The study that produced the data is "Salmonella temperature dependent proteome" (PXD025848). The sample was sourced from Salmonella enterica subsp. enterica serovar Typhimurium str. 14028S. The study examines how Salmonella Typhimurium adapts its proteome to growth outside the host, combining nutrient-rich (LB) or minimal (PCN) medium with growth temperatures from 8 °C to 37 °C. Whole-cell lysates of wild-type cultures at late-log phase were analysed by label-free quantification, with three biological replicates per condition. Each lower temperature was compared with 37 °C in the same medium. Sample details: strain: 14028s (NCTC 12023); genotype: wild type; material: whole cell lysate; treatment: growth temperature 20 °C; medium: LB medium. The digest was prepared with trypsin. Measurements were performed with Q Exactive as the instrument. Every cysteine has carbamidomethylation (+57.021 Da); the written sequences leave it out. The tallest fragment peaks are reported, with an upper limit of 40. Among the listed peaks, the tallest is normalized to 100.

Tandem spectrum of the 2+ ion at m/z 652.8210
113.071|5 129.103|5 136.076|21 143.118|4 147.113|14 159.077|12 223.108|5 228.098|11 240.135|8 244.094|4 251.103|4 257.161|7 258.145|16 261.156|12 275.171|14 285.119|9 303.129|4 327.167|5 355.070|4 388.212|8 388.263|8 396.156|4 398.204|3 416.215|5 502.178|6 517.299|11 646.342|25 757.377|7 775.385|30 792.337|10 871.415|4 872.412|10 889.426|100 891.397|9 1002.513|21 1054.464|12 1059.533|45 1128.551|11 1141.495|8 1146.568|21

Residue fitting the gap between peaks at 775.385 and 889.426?
Observed 114.041, residue mass 114.043, matched to asparagine (N).

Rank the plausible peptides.
ASSGLNEEEIQK [0.99]

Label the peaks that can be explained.
889.426 (y7), 1059.533 (y9), 775.385 (y6), 646.342 (y5), 1146.568 (y10), 1002.513 (y8), 258.145 (y2-NH3), 147.113 (y1), 275.171 (y2), 159.077 (b2), 228.098 (b3-H2O), 1128.551 (y10-H2O), 517.299 (y4), 285.119 (b4-H2O), 1141.495 (b11-NH3), 257.161 (y2-H2O), 757.377 (y6-H2O), 502.178 (internal NEEE), 416.215 (b5), 129.103 (y1-H2O), 244.094 (internal NE), 303.129 (b4), 871.415 (y7-H2O), 398.204 (b5-H2O)